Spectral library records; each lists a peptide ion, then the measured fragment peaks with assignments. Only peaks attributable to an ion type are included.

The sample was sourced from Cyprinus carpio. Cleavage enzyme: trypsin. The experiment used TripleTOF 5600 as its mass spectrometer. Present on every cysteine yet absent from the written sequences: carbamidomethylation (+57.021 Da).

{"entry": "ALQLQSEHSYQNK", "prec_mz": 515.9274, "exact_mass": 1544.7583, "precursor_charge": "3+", "masses": [110.070, 157.135, 217.082, 242.151, 261.152, 313.185, 372.192, 496.734, 551.755, 552.250, 617.299, 639.303, 672.331, 681.318, 776.376, 992.444, 1344.623], "heights": [19, 58, 19, 18, 28, 18, 18, 23, 28, 25, 77, 23, 59, 19, 23, 100, 68], "ion": ["imm(H)", "a2", "internal SE", "internal LQ", "y2", "b3", "y3-NH3", "y8 2+", "y9-H2O 2+", "y9-NH3 2+", "y10 2+", "y5", "y11-H2O 2+", "y11 2+", "y6", "y8", "y11-NH3"]}
Match confidence: confident, 99%

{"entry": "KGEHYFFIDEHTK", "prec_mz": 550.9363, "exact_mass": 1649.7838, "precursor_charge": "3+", "masses": [110.072, 136.077, 248.160, 436.218, 452.227, 615.291, 629.286, 742.377, 762.352, 889.439, 1036.525], "heights": [26, 32, 32, 33, 97, 58, 39, 65, 51, 100, 32], "ion": ["imm(H)", "imm(Y)", "y2", "y7-H2O 2+", "b4", "b5", "y5", "y6", "b6", "y7", "y8"]}
Match confidence: confident, 99%

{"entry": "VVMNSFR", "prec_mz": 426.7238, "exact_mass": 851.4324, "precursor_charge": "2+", "masses": [104.054, 171.150, 175.120, 199.145, 246.093, 305.164, 322.187, 392.195, 409.219, 505.248, 506.233, 523.261, 636.288, 637.279, 654.303, 753.373], "heights": [1, 19, 2, 6, 1, 2, 1, 2, 2, 1, 3, 14, 1, 6, 100, 21], "ion": ["imm(M)", "a2", "y1", "b2", "internal MN", "y2-NH3", "y2", "y3-NH3", "y3", "y4-H2O", "y4-NH3", "y4", "y5-H2O", "y5-NH3", "y5", "y6"]}
Match confidence: confident, 99%

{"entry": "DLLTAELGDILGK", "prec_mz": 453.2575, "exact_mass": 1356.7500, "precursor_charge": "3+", "masses": [201.123, 204.133, 215.139, 229.117, 286.137, 317.219, 342.200, 399.220, 425.237, 443.244, 496.271, 528.310, 545.328, 602.349, 615.328, 625.320, 643.336, 715.426, 826.456, 844.472, 915.513, 1016.563], "heights": [25, 23, 7, 22, 20, 20, 9, 7, 15, 10, 12, 4, 13, 100, 5, 10, 10, 20, 5, 12, 18, 6], "ion": ["a2", "y2", "internal LT", "b2", "internal LGD", "y3", "b3", "internal LGDI", "b4-H2O", "b4", "b5-H2O", "y5-NH3", "y5", "y6", "a6", "b6-H2O", "b6", "y7", "y8-H2O", "y8", "y9", "y10"]}
Match confidence: confident, 99%